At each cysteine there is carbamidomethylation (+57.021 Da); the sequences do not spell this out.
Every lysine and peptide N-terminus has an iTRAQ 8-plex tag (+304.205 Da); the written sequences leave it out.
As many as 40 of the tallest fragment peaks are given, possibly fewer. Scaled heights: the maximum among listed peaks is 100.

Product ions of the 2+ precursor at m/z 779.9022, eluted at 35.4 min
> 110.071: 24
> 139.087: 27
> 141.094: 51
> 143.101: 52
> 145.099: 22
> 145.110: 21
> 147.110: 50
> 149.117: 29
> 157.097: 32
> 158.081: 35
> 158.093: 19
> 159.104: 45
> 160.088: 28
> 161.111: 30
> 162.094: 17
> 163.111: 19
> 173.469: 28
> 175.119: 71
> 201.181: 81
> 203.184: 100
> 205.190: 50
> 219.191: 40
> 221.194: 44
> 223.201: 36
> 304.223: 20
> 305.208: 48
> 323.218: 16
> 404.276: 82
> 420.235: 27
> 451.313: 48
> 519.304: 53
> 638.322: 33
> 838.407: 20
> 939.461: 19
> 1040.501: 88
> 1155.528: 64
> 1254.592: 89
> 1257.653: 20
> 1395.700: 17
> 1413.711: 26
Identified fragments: [(1040.501, "y9"), (404.276, "b1"), (175.119, "y1"), (1155.528, "y10"), (519.304, "b2"), (638.322, "y5"), (838.407, "y7"), (939.461, "y8"), (158.093, "y1-NH3")]
Sequence: VDTTAEQTSFR
Conf.: confident
Modified residues: only the fixed ones
Chemical formula: C59[13C]7H107N18[15N]O24
Calculated monoisotopic mass: 1557.7942 Da
Explained intensity: 28%
Bonds covered: 6 of 10
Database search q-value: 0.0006
Measured neutral mass: 1557.790 Da
Peptide ends: one end was not made by the enzyme
Residues whose order the peaks leave open: A5-E6, Q7-F10

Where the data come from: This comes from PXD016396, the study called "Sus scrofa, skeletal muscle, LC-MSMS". This sample is of Sus scrofa domesticus origin. Sample conditions: run type: fraction series; strain: Duroc x Landrace x Large White crossbred; material: longissimus dorsi skeletal muscle; multiplexed diets: control (1.31% lysine), lysine deficiency (0.83% lysine), lysine rescue, pooled reference; fraction: 8. Enzymatic digestion was performed using trypsin. Which instrument and fragmentation? Orbitrap Fusion and HCD.